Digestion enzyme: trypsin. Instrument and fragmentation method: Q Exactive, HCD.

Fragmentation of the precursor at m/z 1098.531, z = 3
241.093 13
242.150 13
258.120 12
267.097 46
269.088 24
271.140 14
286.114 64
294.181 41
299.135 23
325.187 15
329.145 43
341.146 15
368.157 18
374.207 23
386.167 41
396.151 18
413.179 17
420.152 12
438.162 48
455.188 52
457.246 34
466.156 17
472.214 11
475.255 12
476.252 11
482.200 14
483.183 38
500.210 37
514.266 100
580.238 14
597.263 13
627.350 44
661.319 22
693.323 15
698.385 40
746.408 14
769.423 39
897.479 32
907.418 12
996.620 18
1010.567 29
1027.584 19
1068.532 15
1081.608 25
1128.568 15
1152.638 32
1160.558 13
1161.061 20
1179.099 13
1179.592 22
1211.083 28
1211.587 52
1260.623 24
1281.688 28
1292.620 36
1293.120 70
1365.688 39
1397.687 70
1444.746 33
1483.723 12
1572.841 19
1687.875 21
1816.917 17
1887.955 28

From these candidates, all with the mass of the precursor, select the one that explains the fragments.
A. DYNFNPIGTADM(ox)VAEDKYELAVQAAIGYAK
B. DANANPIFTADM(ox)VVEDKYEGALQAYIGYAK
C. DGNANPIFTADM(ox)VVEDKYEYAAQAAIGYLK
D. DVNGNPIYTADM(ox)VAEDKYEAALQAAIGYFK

D, sequence DVNGNPIYTADM(ox)VAEDKYEAALQAAIGYFK.

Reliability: 99%
Fragment matches:
y2 294.18
y3 457.25
y4 514.27
y5 627.35
y6 698.39
y7 769.42
y8 897.48
y9 1010.57
y10 1081.61
y11 1152.64
y12 1281.69
y13 1444.75
y14 1572.84
y15 1687.88
y16 1816.92
y17 1887.96
y21++ 1160.56
y22++ 1211.08
y23++ 1292.62
y25++ 1397.69
b3 329.15
b4 386.17
b5 500.21
b6 597.26
y21-CH4SO++ 1128.57
y23-CH4SO++ 1260.62
y25-CH4SO++ 1365.69
b4-H2O 368.16
b5-H2O 482.20
b5-NH3 483.18
b6-NH3 580.24
b7-NH3 693.32
a5 472.21
internal LQ 242.15
internal VNG 271.14
internal NGN 286.11
internal NPI 325.19
internal PIY 374.21
internal PIYT 475.26
internal PIYTAD 661.32
y21++ 13C 1161.06
y22++ 13C 1211.59
y23++ 13C 1293.12